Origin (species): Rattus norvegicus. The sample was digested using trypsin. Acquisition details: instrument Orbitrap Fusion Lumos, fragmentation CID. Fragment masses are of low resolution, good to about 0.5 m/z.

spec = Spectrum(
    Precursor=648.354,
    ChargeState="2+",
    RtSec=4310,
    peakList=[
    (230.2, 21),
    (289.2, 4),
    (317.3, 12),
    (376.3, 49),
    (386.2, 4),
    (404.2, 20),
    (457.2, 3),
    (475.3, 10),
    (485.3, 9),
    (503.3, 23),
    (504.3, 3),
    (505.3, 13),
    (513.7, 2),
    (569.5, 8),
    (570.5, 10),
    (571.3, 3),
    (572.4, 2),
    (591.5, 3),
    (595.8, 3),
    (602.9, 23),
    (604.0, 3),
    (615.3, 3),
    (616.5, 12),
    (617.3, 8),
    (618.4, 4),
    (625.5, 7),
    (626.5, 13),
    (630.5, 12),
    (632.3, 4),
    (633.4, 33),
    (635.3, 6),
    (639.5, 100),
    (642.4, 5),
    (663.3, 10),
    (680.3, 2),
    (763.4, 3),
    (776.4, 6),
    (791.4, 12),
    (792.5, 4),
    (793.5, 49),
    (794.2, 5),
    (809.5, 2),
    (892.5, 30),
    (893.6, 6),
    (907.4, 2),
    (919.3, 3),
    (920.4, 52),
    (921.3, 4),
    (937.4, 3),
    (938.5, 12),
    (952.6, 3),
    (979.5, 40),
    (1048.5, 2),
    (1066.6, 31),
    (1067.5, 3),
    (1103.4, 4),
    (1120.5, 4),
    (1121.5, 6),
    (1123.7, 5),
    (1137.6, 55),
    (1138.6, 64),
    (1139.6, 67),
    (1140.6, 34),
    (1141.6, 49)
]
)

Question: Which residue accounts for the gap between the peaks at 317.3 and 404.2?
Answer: The spacing comes out at 86.9. That corresponds to serine (S), residue mass 87.0.

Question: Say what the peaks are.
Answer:
505.3 → y2 +EK[+229.1629]
633.4 → y3 +Q
793.5 → y4 +C[+57.0215]
892.5 → y5 +V
979.5 → y6 +S
317.3 → b1 +[+229.1629]-S
404.2 → b2 +S
503.3 → b3 +V
663.3 → b4 +C[+57.0215]
791.4 → b5 +Q
920.4 → b6 +E
776.4 → y4-NH3
386.2 → b2-H2O
485.3 → b3-H2O
289.2 → a1
475.3 → a3
635.3 → a4
376.3 → y1 or a2
639.5 → precursor-H2O^2+
504.3 → b3 M+1
792.5 → b5 M+1
893.6 → y5 M+1
921.3 → b6 M+1

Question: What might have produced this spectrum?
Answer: [+229.1629]-SSVC[+57.0215]QEK[+229.1629]
How sure: 99%

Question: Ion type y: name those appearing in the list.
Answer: y2, y3, y4, y5 and y6.

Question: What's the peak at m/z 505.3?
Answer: The ion y2 accounts for m/z 505.3: the last 2 residues (EK), charge 1+.

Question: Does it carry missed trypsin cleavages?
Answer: Zero missed sites.